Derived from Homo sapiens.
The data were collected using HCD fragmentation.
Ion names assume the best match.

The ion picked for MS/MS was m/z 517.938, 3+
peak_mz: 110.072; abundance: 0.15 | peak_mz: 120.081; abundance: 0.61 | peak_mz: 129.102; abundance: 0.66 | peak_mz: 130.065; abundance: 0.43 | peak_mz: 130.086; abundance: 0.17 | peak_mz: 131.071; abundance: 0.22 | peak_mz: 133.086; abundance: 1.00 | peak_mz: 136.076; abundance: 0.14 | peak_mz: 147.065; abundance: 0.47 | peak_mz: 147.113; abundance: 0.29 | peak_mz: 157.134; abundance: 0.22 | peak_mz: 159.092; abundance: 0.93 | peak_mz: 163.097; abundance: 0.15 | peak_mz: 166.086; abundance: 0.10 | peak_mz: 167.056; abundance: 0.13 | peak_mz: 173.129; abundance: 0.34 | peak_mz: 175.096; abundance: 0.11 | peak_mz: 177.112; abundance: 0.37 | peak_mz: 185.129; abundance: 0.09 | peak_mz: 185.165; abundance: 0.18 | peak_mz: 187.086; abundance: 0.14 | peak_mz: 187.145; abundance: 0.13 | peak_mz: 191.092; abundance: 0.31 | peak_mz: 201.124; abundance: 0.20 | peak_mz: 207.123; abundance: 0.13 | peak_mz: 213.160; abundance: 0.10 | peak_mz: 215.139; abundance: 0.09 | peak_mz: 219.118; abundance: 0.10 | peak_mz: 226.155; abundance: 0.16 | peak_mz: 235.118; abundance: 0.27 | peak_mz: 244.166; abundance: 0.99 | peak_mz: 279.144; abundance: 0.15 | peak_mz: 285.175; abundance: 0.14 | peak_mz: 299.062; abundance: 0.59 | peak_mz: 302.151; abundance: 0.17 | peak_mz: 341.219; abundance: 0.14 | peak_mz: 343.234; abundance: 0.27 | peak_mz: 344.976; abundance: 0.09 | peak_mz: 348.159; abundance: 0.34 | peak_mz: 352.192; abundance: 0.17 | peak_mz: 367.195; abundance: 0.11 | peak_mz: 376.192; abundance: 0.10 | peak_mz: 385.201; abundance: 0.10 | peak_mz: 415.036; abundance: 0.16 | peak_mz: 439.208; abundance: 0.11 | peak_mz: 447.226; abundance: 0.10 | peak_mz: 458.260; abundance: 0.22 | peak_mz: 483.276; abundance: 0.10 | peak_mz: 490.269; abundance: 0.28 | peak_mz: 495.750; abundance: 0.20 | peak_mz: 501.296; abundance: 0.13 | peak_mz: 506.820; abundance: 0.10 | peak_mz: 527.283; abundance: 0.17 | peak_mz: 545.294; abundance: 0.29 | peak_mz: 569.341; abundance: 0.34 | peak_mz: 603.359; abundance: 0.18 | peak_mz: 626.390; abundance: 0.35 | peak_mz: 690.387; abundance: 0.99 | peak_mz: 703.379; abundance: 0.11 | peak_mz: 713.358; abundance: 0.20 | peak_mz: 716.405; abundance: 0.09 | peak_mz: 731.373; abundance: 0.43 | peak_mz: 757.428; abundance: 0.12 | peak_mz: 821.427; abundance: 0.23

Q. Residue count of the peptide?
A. It contains 13 residues.

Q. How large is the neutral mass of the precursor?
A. That works out to 1550.792 Da: (m/z − 1.00728) × 3.

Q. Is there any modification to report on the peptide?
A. Yes. Mods: oxidation on M10.

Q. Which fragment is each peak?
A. 147.11 y1; 244.17 y2; 490.27 y4; 603.36 y5; 690.39 y6; 821.43 y7; 343.23 b3; 458.26 b4; 545.29 b5; 731.37 b6; 129.10 y1-H2O; 130.09 y1-NH3; 226.16 y2-H2O; 626.39 y6-CH4SO; 757.43 y7-CH4SO; 527.28 b5-H2O; 713.36 b6-H2O; 703.38 a6; 348.16 SIM(+15.99) internal; 447.23 SIM(+15.99)V internal; 159.09 immonium W

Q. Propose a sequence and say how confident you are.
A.
#1 KTIDSWMSIM(+15.99)VPK | secure

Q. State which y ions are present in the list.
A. y1, y2, y4, y5, y6 and y7.

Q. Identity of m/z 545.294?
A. The peak at m/z 545.294 is assigned to b5, which represents the first 5 residues (KTIDS), charge 1+.

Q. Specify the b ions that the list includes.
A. b3, b4, b5 and b6.

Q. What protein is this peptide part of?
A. Glia-derived nexin (SERPINE2, P07093), residues 275 to 287.